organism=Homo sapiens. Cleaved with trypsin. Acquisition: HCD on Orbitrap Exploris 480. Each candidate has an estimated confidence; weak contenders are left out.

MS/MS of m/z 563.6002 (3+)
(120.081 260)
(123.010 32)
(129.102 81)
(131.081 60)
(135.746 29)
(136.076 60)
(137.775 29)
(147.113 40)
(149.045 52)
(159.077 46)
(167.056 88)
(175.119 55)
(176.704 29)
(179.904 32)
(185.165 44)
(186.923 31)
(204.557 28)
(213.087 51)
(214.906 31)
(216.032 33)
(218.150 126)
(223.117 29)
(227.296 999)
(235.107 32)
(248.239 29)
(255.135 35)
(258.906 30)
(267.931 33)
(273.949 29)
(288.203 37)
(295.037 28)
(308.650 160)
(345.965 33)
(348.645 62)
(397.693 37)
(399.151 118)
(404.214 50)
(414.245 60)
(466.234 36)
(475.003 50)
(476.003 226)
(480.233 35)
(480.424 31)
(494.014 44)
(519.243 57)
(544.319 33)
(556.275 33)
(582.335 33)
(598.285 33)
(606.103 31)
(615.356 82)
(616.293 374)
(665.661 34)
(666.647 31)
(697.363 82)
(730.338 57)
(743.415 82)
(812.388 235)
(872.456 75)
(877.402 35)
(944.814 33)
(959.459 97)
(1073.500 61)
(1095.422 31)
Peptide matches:
  GTVRPAN(+0.98)DFNPDADAK - 0.99
Modified residues: deamidation on N7 | Chemical formula: C71H109N21O27 | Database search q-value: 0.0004
Annotation:
  120.081 F immonium
  129.102 y1-H2O
  131.081 a2
  147.113 y1
  159.077 b2
  218.150 y2
  308.650 y6^2+
  397.693 b8-H2O^2+
  399.151 internal-PAN(+0.98)D
  404.214 y4
  414.245 b4
  480.233 b9^2+
  519.243 y5
  582.335 b6
  598.285 y6-H2O
  616.293 y6
  697.363 b7
  730.338 y7
  812.388 b8
  877.402 y8
  959.459 b9
  1073.500 b10